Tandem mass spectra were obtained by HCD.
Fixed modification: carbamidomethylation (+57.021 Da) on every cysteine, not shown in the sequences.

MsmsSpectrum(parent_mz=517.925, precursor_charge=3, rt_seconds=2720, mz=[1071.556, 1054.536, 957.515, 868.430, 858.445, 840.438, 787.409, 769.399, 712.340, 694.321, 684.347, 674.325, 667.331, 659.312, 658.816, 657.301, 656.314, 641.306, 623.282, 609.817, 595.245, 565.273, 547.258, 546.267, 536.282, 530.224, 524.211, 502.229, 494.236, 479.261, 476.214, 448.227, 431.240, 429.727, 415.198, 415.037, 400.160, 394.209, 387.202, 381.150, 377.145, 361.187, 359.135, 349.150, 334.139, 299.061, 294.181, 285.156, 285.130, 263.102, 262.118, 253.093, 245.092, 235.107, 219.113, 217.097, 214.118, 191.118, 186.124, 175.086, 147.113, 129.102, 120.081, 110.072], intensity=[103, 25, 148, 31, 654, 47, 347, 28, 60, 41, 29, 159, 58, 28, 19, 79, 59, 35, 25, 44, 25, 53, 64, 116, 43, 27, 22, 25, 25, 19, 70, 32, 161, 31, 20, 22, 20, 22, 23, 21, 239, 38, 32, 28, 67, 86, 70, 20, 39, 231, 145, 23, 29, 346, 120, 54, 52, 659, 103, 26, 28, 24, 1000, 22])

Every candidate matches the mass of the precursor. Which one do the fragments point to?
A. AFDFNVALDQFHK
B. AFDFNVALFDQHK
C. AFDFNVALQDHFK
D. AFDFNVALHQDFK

AFDFNVALQDHFK, listed as C. Looking at matched b and y ions, we get 17 for A, 16 for B, 19 for C and 17 for D.

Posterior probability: 99%
Identified fragments:
120.081	immonium F
191.118	a2
858.445	y7
787.409	y6
235.107	internal FD-CO
377.145	internal DFN
263.102	internal FD
431.240	y3
674.325	y5
957.515	y8
262.118	internal FN
219.113	b2
546.267	y4
1071.556	y9
186.124	internal NV-CO
657.301	y5-NH3
476.214	internal DFNV
294.181	y2
334.139	b3
656.314	y5-H2O
667.331	y11++
214.118	internal NV
840.438	y7-H2O
609.817	y10++
536.282	y9++
694.321	b6
361.187	internal FNV
429.727	y7++
769.399	y6-H2O
147.113	y1
659.312	y11-NH3++ 13C
494.236	internal LQDH
595.245	b5
1054.536	y9-NH3
129.102	y1-H2O
253.093	internal DH
394.209	y6++
524.211	internal FDFN
110.072	immonium H
381.150	internal QDH
400.160	internal DHF
285.156	internal NVA
479.261	y8++
658.816	y11-NH3++